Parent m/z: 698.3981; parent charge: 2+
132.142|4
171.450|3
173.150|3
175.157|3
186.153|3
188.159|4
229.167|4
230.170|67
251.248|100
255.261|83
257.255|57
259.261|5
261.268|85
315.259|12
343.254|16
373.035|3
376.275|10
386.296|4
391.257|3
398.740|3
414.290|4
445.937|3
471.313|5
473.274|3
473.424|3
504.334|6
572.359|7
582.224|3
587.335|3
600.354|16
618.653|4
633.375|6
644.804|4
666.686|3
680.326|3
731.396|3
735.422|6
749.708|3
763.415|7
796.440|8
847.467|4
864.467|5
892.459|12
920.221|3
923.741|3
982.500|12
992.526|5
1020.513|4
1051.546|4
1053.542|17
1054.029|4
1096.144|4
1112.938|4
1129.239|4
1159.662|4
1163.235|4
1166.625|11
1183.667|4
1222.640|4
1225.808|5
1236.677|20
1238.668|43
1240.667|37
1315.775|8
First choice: (tmt)-LAGEYEQK(tmt) - high, 99%
Modifications: a TMT 6/10/11-plex tag on the N-terminus and a TMT 6/10/11-plex tag on K8; Calculated mass: 1394.7811 Da; Precursor error: +0.4 ppm; Matched intensity: 29%; Bond coverage: 7 of 7; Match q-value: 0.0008; Residues whose order the peaks leave open: none
Labelled peaks:
intact tag: 230.170
y7: 1053.542
b1: 343.254
b4: 600.354
a1: 315.259
y6: 982.500
b6: 892.459
y1: 376.275
y4: 796.440
a4: 572.359
b5: 763.415
a5: 735.422
y2: 504.334
y3: 633.375
a6: 864.467
b3: 471.313
a7: 992.526
a2: 386.296
b2: 414.290
b7: 1020.513

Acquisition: Sample organism: Mytilus galloprovincialis. Sample details: run type: fraction series; material: gills; mixed conditions: control, solvent control (acetone) and TDCPP 10 µg/L at 7 and 28 days; extract: high pH reversed-phase peptide fraction; fraction: fraction 3. The sample was digested using trypsin. The spectra were recorded on LTQ Orbitrap Elite.